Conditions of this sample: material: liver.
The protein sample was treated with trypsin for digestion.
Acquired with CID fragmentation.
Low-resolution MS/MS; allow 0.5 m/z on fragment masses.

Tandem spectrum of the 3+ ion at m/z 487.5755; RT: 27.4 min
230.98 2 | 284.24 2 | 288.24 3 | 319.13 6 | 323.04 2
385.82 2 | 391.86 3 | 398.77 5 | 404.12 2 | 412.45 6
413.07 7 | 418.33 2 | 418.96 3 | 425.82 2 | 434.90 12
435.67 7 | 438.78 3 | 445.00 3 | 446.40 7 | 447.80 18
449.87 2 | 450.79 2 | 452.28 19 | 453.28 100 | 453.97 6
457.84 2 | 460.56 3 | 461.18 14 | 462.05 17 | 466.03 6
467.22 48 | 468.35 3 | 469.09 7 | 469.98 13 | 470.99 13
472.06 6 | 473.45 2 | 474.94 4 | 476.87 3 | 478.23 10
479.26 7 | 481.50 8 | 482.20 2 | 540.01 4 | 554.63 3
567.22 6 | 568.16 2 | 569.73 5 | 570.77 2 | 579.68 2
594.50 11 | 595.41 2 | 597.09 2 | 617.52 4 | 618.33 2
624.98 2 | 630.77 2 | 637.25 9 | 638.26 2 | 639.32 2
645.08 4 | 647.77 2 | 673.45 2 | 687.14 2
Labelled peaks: 637.25: y5 | 447.80: y7²⁺ +PC[Carbamidomethyl] | 567.22: b4 | 461.18: b7²⁺ +PC[Carbamidomethyl]P | 452.28: b7-H2O²⁺ | 568.16: b4 isotope
Best match: [Carbamidomethyl]-KHPFPC[Carbamidomethyl]PTTYR
Estimated confidence: very low, 35%
Alternatives: K[Carbamidomethyl]HPFPC[Carbamidomethyl]PTTYR (very low, 15%); KH[Carbamidomethyl]PFPC[Carbamidomethyl]PTTYR (very low, 10%)
Neutral mass: 1459.705 Da